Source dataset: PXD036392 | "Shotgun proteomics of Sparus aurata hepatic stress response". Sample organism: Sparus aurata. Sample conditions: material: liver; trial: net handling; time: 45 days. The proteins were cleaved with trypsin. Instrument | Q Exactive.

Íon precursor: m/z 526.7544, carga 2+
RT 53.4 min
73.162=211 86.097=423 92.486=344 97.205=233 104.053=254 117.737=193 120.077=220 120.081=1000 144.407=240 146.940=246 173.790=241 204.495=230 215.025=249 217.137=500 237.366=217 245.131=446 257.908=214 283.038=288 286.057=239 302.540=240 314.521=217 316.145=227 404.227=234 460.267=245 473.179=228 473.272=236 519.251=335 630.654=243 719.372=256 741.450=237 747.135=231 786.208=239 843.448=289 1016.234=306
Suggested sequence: GEFSLDTAGR, probability 0.90
PTMs: none | Elemental formula: C44H69N13O17 | Share of listed intensity explained: 23% | Backbone bonds with an ion: 3 of 9 | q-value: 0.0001 | From protein: Glycine--tRNA ligase (GARS1, A0A671WH87) | Organism: Sparus aurata
Labelled peaks: Imm-L/I (86.10), Imm-F (120.08), y4 (404.23), y5 (519.25), y7 (719.37)